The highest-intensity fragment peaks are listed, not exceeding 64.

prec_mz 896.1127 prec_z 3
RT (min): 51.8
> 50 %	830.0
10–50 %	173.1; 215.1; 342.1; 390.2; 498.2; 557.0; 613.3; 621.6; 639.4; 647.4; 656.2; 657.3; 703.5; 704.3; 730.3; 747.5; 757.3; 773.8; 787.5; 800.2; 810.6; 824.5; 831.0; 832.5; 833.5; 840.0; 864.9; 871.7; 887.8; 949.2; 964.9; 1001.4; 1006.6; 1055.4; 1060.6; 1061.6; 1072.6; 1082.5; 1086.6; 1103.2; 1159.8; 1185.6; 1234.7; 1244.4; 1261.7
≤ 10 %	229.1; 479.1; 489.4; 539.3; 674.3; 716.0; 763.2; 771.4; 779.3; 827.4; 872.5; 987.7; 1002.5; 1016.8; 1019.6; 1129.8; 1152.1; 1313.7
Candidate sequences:
* DNEESVIQAVVGNATVDIPNVM(ox)VEK (0.90)
Chemical formula: C113H188N30O43S; Monoisotopic mass: 2685.3167 Da; Error: -0.2 ppm; Matched intensity: 17%; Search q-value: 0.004; Protein match: Trigger factor (tig, B8I8F4); Protein positions: 286-310; Precursor neutral mass: 2685.316 Da
Peak labels:
342.1	b3-17
621.6	b12^2 or y5
674.3	b6
787.5	b7
832.5	y7
833.5	y7 M+1
871.7	b17^2
1060.6	y9
1061.6	y9 M+1
1159.8	y10

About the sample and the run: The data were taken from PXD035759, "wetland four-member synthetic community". Sample details: organism: Ruminiclostridium cellulolyticum + Desulfovibrio vulgaris + Methanospirillum hungatei + Methanosaeta concilii; strain: H10 + Hildenborough + JF-1 + GP6; material: cells (quad-culture cell pellet); medium: modified VM medium with 10 g/L cellulose. Enzyme used for proteolysis: trypsin. The spectra come from LTQ Orbitrap Elite, and fragmentation was by HCD. Fragments were measured at unit resolution, so match them within 0.5 m/z.